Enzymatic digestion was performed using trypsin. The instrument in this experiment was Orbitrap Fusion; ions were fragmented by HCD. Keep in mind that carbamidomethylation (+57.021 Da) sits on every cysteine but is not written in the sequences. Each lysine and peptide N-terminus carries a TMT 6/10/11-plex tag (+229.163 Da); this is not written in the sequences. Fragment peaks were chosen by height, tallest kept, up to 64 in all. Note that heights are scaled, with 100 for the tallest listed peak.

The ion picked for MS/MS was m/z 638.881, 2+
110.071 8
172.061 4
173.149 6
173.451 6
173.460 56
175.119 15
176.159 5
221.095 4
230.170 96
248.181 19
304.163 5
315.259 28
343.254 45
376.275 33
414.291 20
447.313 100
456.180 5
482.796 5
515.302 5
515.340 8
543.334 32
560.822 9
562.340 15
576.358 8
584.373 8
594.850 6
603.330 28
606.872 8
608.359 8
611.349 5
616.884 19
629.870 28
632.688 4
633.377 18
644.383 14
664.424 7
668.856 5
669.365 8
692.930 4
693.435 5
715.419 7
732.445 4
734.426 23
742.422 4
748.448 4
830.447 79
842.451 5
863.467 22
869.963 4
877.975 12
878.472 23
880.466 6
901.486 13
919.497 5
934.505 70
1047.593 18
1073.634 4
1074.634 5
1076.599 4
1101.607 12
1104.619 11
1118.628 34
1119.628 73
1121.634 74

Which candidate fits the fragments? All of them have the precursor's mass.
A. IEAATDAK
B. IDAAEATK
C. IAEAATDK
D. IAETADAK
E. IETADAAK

The answer is D, IAETADAK.

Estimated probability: 0.99
Annotation:
376.275  y1 +K
447.313  y2 +A
562.340  y3 +D
633.377  y4 +A
734.426  y5 +T
863.467  y6 +E
934.505  y7 +A
343.254  b1 +I
414.291  b2 +A
543.334  b3 +E
644.383  b4 +T
715.419  b5 +A
830.447  b6 +D
901.486  b7 +A
315.259  a1
515.340  a3
629.870  prec-H2O 2+
230.170  tag ion